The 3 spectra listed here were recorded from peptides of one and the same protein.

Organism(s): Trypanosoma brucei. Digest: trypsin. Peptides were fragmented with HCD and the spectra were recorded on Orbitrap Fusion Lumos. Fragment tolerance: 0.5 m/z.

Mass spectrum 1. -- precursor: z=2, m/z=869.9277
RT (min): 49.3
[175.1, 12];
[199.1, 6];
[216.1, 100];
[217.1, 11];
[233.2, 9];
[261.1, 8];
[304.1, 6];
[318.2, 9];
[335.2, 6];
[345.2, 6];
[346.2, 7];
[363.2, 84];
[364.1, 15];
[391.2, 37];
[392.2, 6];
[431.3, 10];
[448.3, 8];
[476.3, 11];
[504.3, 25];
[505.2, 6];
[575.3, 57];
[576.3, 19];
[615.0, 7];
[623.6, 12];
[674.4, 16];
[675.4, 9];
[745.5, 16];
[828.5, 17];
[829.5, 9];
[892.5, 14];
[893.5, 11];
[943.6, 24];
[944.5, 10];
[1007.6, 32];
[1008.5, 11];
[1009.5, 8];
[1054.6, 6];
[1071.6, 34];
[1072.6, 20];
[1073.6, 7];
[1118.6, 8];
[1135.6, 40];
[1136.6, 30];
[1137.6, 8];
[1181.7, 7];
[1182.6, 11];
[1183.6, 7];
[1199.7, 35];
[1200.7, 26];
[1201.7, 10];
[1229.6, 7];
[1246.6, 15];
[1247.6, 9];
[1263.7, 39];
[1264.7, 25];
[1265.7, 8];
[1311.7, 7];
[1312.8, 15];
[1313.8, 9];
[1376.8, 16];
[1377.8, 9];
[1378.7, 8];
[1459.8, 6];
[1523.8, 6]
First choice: TNFLQQDM[Oxidation]AVALSER [firm]
Assigned peaks: 216.1 = b2 | 363.2 = b3 | 575.3 = y5 | 1135.6 = y10 | 1263.7 = y11 | 391.2 = y3 | 1007.6 = y9 | 1136.6 = y10 13C | 1264.7 = y11 13C | 504.3 = y4 | 745.5 = y7 | 1376.8 = y12 | 674.4 = y6 | 1246.6 = y11-NH3 | 364.1 = b3 13C | 892.5 = y8 | 175.1 = y1 | 1008.5 = y9 13C | 476.3 = b4 | 1377.8 = y12 13C | 1247.6 = y11-NH3 13C | 1118.6 = y10-NH3 | 448.3 = a4 | 346.2 = b3-NH3 | 392.2 = y3 13C | 304.1 = y2 | 1523.8 = y13 | 505.2 = y4 13C | 335.2 = a3 | 345.2 = b3-H2O | 199.1 = b2-NH3

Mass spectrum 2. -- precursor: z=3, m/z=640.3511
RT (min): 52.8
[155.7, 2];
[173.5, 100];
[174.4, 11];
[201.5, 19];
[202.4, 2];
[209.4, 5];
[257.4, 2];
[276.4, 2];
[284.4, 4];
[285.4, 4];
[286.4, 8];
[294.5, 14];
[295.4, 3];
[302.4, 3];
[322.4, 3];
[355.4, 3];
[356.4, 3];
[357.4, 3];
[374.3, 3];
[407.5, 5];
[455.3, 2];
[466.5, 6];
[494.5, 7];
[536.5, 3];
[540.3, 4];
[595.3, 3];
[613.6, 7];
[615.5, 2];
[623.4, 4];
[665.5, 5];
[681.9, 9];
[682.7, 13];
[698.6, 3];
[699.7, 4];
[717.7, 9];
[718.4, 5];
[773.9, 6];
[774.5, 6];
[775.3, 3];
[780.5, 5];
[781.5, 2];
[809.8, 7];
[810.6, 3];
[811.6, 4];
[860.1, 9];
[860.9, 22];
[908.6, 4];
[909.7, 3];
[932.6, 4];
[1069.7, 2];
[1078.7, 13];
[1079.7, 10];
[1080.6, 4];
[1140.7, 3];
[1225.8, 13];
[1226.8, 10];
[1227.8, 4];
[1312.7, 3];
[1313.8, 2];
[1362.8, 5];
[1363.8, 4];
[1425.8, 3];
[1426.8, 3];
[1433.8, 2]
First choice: TVTALAHFGLKDEELFK [firm]
Assigned peaks: 294.5 = y2 | 1078.7 = y9 | 1225.8 = y10 | 1226.8 = y10 13C | 1079.7 = y9 13C | 860.1 = y15++ | 681.9 = y11++ | 717.7 = y12++ | 809.8 = y14++ | 613.6 = y10++ | 665.5 = y5 | 1362.8 = y11 | 407.5 = y3 | 780.5 = y6 | 1363.8 = y11 13C | 908.6 = y7 | 302.4 = b3 | 536.5 = y4 | 355.4 = b4-H2O | 1433.8 = y12 | 781.5 = y6 13C

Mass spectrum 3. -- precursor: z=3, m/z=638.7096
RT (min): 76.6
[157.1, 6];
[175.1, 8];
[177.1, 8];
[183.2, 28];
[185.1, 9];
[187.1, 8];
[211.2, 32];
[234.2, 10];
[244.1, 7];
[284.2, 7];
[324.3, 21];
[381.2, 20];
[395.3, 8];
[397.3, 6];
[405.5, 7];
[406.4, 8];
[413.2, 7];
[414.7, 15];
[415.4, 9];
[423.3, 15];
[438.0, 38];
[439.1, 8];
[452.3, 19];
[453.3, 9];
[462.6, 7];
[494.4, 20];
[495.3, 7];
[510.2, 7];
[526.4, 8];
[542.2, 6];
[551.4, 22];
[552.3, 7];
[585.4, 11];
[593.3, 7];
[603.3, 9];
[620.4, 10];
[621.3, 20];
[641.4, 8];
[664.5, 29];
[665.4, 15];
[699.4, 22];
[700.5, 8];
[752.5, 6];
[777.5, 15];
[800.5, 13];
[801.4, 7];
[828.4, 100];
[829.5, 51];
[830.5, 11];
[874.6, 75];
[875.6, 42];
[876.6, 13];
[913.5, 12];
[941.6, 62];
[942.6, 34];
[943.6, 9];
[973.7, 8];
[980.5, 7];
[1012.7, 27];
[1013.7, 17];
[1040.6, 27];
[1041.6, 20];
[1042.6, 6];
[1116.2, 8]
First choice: ERVTVNELVPLIVAFSK [firm]
Assigned peaks: 828.4 = b7 | 874.6 = y8 | 941.6 = b8 | 829.5 = b7 13C | 875.6 = y8 13C | 438.0 = y8++ | 942.6 = b8 13C | 664.5 = y6 | 1040.6 = b9 | 551.4 = y5 | 699.4 = b6 | 1041.6 = b9 13C | 381.2 = y3 | 452.3 = y4 | 777.5 = y7 | 800.5 = a7 | 585.4 = b5 | 234.2 = y2 | 700.5 = b6 13C | 973.7 = y9 | 552.3 = y5 13C

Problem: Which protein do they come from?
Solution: RNA-editing substrate-binding complex 6 protein domain-containing protein (Tb05.26K5.120, Q57ZX7).

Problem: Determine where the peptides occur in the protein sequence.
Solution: ERVTVNELVPLIVAFSK (254-270), TVTALAHFGLKDEELFK (375-391), TNFLQQDMAVALSER (419-433).

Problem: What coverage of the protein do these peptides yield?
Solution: In residues: 49 of 516, or 9%.